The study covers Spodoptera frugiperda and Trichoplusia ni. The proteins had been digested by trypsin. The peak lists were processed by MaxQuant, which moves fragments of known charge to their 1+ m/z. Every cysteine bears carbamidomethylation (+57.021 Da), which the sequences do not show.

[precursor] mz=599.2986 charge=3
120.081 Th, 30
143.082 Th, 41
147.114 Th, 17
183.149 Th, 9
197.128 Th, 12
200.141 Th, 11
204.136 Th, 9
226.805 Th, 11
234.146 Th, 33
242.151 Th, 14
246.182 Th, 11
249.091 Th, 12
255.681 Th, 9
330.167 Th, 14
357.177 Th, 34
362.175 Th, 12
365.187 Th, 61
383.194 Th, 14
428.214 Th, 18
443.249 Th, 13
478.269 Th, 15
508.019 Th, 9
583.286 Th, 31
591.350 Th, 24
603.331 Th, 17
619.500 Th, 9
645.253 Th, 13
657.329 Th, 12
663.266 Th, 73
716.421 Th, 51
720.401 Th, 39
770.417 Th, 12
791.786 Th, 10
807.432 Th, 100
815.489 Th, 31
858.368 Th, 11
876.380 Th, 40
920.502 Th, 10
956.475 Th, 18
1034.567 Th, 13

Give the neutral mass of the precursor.
Take the m/z, subtract 1.00728, multiply what remains by 3, and you get 1794.874 Da.

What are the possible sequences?
M(ox)TLADDVNLSELIMSK (high)

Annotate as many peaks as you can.
807.432 y_7 | 663.266 b_6 | 365.187 y_3 | 876.380 b_8 | 720.401 y_6 | 234.146 y_2 | 591.350 y_5 | 147.114 y_1 | 478.269 y_4 | 330.167 internal LSE | 645.253 b_6-H2O | 443.249 internal LSEL | 1034.567 y_9 | 249.091 b_2 | 362.175 b_3 | 858.368 b_8-H2O | 920.502 y_8

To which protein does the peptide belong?
26S proteasome regulatory subunit 4 (LOC118275905, A0A2H1W1T9, Spodoptera frugiperda), residues 371 to 386 (other genes whose proteins hold it: 1).